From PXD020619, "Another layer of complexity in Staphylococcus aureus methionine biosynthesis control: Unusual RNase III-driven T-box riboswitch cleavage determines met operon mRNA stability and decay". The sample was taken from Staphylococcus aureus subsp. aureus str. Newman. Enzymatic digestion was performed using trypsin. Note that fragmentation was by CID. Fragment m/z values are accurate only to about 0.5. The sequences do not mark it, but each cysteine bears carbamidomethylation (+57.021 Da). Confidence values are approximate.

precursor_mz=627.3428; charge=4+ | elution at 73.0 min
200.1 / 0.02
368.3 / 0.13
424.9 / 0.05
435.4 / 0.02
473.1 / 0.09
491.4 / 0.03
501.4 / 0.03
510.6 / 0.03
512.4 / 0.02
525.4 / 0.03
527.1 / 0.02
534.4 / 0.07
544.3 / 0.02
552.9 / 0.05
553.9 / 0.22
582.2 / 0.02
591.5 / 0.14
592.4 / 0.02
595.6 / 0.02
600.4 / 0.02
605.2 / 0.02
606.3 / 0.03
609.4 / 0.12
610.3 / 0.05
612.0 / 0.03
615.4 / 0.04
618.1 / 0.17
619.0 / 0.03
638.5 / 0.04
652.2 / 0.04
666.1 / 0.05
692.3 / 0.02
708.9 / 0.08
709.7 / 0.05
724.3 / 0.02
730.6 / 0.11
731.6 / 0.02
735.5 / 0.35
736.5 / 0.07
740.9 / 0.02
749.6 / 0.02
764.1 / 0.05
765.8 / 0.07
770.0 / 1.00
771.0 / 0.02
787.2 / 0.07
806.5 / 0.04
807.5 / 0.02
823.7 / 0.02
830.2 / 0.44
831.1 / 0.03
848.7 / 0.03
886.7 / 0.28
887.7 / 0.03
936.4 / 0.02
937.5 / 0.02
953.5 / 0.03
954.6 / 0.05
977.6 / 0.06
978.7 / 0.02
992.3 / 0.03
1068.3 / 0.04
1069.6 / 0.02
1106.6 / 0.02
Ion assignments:
y5 491.4
y6 +F 638.5
y7 +P 735.5
y9 +EL 977.6
y18^2+ 992.3
y21^3+ +PVK 770.0
b13^2+ 708.9
b13^3+ 473.1
b15^2+ +IE 830.2
b15^3+ 553.9
b16^2+ +L 886.7
b16^3+ 591.5
y7^2+ or a4 368.3
b17-17^3+ or b17-18^3+ 618.1
y7 isotope 736.5
y9 isotope 978.7
Proposed peptide: AKPVKPEGCHAQLIELPFTATAK
Estimated confidence: 99%
Modifications: only the fixed ones | Molecular formula: C113H184N30O32S | Mass error: +0.3 ppm | Backbone bonds with an ion: 8 of 22 | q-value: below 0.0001 | Protein: Pyruvate flavodoxin ferredoxin oxidoreductase, alpha subunit (porA, A0A0H3K8F3) | Residues: 98-120 | Neutral mass: 2505.342 Da